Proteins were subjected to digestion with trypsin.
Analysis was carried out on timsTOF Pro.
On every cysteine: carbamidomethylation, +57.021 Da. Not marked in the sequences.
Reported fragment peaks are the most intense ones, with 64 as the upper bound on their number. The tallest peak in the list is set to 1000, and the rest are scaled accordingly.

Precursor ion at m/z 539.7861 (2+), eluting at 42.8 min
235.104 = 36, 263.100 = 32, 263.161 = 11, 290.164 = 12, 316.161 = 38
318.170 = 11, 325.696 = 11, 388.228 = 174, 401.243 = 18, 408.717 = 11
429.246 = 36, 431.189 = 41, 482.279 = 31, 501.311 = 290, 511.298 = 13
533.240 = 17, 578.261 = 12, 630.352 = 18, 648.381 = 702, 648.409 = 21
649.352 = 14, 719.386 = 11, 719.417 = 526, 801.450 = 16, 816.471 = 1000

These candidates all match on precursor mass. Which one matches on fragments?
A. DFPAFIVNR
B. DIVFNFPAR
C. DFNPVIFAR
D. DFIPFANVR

The answer is A, DFPAFIVNR. Number of matched b and y ions: 9 for A, 1 for B, 3 for C and 4 for D.

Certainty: near certain
Ion assignments: {"y3": 388.228, "y4": 501.311, "y5": 648.381, "y6": 719.417, "y7": 816.471, "y8²⁺": 482.279, "b2": 263.100, "b4": 431.189, "b5": 578.261, "a2": 235.104, "internal-PAFI": 429.246}